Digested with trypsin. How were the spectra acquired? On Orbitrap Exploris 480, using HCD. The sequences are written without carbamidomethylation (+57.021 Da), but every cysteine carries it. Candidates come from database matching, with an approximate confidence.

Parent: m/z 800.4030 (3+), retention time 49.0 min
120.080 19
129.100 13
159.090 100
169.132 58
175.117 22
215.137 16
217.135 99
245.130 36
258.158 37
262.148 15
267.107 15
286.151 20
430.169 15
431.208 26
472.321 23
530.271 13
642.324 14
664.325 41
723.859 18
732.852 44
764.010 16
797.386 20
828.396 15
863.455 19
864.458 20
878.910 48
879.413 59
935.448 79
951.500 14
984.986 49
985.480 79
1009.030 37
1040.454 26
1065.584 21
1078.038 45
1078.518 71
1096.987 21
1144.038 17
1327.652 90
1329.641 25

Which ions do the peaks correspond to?
immonium F at 120.080, immonium W at 159.090, y1 at 175.117, a2 at 217.135, b2 at 245.130, internal WV-CO at 258.158, internal EH at 267.107, internal WV at 286.151, internal YEH at 430.169, b3 at 431.208, y4 at 472.321, b4 at 530.271, y11(2+) at 664.325, y12-H2O(2+) at 723.859, y12(2+) at 732.852, y13(2+) at 797.386, y7 at 863.455, y7+i at 864.458, y14(2+) at 878.910, y14(2+)+i at 879.413, y15(2+) at 935.448, y16(2+) at 984.986, y16(2+)+i at 985.480, y11 at 1327.652

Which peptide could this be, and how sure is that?
IMWVLYEHPETHFEDLALR
Confidence in the match: firm, 99%
Alternatives: none in contention

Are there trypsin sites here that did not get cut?
Missed sites: 0.

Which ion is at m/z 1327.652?
The peak at m/z 1327.652 comes from y11, that is, the last 11 residues (PETHFEDLALR), charge 1+.

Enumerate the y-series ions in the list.
y1, y4, y7, y11, y12, y13, y14, y15 and y16.

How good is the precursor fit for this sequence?
The m/z should be 800.3999 in theory, so the error is +3.8 ppm.